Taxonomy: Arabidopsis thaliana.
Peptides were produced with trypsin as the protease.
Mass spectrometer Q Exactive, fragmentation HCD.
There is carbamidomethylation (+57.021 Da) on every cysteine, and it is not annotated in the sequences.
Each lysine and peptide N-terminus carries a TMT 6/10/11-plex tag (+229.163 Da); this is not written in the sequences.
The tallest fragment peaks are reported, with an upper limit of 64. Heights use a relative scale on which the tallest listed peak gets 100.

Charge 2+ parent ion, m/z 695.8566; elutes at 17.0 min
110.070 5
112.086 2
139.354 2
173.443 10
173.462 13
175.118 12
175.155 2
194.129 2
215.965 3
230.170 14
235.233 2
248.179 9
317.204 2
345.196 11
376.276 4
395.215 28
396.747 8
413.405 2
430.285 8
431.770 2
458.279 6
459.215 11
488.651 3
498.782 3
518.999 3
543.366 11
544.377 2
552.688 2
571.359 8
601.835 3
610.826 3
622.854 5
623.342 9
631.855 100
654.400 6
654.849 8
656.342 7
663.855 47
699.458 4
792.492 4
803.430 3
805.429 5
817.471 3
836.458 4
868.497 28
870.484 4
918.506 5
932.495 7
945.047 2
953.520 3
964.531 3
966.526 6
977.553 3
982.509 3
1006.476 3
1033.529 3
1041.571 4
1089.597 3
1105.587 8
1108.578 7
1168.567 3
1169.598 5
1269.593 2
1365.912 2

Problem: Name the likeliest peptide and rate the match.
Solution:
1) DIIM(ox)VDHM(ox)R, probability 0.95

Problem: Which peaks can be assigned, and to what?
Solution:
175.118 → y1
459.215 → y3
345.196 → b1
458.279 → b2
571.359 → b3
817.471 → b5
932.495 → b6
395.215 → y3-CH4SO
982.509 → y8-CH4SO
654.400 → b4-CH4SO
868.497 → b6-CH4SO
317.204 → a1
430.285 → a2
543.366 → a3
663.855 → prec-CH4SO^2
110.070 → immonium H
112.086 → immonium R-NH3
230.170 → intact tag

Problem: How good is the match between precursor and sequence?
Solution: The m/z should be 695.8547 in theory, so the error is +2.8 ppm.